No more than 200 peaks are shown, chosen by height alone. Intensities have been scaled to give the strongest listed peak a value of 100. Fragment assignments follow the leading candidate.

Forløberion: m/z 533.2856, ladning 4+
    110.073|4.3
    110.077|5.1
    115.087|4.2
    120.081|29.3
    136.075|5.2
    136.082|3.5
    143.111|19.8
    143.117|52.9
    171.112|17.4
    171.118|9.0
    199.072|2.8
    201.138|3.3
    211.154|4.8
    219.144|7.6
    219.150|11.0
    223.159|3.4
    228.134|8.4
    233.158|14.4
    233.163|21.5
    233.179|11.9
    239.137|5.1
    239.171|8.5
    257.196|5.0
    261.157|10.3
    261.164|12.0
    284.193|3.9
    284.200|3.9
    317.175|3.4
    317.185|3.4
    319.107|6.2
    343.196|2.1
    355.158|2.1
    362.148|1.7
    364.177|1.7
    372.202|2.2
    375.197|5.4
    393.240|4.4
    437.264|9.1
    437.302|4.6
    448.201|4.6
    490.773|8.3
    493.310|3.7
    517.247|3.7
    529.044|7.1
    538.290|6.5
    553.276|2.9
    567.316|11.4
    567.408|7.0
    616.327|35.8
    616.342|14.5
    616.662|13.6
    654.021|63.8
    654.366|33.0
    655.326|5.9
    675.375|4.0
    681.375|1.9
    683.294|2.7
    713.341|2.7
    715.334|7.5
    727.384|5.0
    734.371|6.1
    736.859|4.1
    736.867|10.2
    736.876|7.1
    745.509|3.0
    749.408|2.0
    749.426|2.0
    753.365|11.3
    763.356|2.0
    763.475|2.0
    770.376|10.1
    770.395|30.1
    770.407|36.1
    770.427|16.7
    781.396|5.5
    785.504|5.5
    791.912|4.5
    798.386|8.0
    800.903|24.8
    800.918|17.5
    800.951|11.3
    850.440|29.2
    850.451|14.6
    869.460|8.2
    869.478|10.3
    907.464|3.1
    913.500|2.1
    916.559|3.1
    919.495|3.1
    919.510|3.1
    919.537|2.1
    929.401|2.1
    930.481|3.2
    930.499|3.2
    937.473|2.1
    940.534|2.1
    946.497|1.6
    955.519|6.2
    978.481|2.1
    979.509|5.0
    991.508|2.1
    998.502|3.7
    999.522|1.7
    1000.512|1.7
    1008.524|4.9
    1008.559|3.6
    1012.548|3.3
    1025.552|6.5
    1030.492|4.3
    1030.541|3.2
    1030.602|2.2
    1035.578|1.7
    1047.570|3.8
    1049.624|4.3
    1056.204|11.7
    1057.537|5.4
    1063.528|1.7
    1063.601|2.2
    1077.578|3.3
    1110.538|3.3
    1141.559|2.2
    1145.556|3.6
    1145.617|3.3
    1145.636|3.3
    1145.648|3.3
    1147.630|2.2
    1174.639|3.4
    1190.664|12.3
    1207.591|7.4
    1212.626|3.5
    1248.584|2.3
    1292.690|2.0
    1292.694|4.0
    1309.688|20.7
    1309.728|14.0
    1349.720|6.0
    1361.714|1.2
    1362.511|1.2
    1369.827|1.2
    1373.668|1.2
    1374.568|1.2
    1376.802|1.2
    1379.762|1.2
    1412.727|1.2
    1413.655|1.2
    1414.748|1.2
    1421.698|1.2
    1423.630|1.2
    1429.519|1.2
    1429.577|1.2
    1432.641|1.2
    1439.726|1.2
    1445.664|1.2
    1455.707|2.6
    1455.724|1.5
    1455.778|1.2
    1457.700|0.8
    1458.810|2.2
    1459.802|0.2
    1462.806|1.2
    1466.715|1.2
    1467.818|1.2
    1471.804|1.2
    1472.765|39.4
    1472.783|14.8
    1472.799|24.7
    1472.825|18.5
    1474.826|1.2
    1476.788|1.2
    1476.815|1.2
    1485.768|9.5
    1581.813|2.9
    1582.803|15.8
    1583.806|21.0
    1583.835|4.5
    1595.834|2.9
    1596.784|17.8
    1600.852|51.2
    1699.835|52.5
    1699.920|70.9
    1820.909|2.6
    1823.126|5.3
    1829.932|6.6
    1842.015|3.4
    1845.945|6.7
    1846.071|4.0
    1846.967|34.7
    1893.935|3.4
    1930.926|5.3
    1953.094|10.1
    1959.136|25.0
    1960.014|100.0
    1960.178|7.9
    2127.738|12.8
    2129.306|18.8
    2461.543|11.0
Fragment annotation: y6+ (770.395), y7+ +V (869.460), y8+ +R (1025.552), y10+ +FH (1309.688), y10++ (655.326), y11+ +Y (1472.765), y11++ (736.876), y12+ +Q (1600.852), y12++ (800.903), y13+ +V (1699.920), y13++ (850.440), y13+++ (567.316), y14+ +F (1846.967), y14+++ (616.327), y15+ +L (1960.014), y15+++ (654.021), b2+ +GI (171.112), b3+ +L (284.193), b9++ (553.276), y6-NH3+ (753.365), y8-NH3+ (1008.524), y9-NH3+ (1145.617), y10-NH3+ (1292.694), y11-NH3+ (1455.724), y12-H2O+ (1582.803), y12-NH3+ (1583.806), y12-H2O++ (791.912), y14-NH3+ (1829.932), b15-H2O++ (940.534), a2+ (143.117), p-NH3++++ (529.044), VQ internal (228.134), LF-CO internal (233.163), LF internal (261.157), FVQ internal (375.197), HRV internal (393.240), YFH internal (448.201), PFHR internal (538.290), H immonium (110.073), F immonium (120.081), Y immonium (136.075), y14+++ 13C (616.662), y15+++ 13C (654.366)
Top hit: GILFVQYFHRVPFHRVD 0.99
PTMs: none | Calculated monoisotopic mass: 2129.1323 Da | Mass error: -8.9 ppm | Backbone bonds with an ion: 9 of 16 | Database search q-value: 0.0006 | From protein: Galectin-9 (LGALS9, O00182) | Position in protein: 116-132 | Observed mass: 2129.113 Da

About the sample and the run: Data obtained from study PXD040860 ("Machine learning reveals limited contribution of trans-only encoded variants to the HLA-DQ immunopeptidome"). Source species: Homo sapiens. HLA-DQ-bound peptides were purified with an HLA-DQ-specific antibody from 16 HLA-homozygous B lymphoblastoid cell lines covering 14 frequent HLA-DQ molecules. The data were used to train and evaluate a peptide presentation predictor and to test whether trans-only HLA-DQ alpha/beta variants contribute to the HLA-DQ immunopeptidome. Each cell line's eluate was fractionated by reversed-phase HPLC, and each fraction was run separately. No protease digestion was performed before the peptides were measured. Acquisition was done on TripleTOF 5600.